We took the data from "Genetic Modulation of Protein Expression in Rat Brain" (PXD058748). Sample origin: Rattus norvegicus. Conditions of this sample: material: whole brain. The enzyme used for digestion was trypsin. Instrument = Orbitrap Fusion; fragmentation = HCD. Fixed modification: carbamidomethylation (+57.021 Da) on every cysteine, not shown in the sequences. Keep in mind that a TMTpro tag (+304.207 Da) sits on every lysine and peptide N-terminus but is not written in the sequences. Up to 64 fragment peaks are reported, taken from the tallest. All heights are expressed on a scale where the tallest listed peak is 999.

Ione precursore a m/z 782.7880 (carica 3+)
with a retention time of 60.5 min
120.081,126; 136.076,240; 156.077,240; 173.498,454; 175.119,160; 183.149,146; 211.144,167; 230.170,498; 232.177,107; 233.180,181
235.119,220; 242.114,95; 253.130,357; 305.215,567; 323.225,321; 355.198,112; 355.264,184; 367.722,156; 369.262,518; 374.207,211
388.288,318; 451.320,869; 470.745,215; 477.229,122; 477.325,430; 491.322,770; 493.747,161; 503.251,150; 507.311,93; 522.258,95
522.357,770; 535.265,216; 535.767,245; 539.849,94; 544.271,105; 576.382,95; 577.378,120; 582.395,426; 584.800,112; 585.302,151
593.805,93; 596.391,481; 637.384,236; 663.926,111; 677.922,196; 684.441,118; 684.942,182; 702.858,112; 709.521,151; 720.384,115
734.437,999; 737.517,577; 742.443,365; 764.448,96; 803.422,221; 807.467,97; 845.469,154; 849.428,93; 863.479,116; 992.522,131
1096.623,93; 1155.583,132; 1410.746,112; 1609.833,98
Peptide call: KPFPLYEEPDAK, probability 99%
Precursor mass error: -1.3 ppm | Backbone bonds with an ion: 10 of 11 | Observed mass: 2345.342 Da | Stretches of unproven order: P2-F3
Matched peaks: 451.320 [y1]; 522.357 [y2]; 637.384 [y3]; 734.437 [y4]; 367.722 [y4²⁺]; 863.479 [y5]; 992.522 [y6]; 1155.583 [y7]; 1609.833 [y11]; 737.517 [b1]; 369.262 [b1²⁺]; 491.322 [b3²⁺]; 539.849 [b4²⁺]; 596.391 [b5²⁺]; 677.922 [b6²⁺]; 742.443 [b7²⁺]; 845.469 [y5-H2O]; 709.521 [a1]; 183.149 [int(PL-CO)]; 211.144 [int(PL)]; 374.207 [int(PLY)]; 503.251 [int(PLYE)]; 120.081 [imm. F]; 136.076 [imm. Y]; 305.215 [whole tag]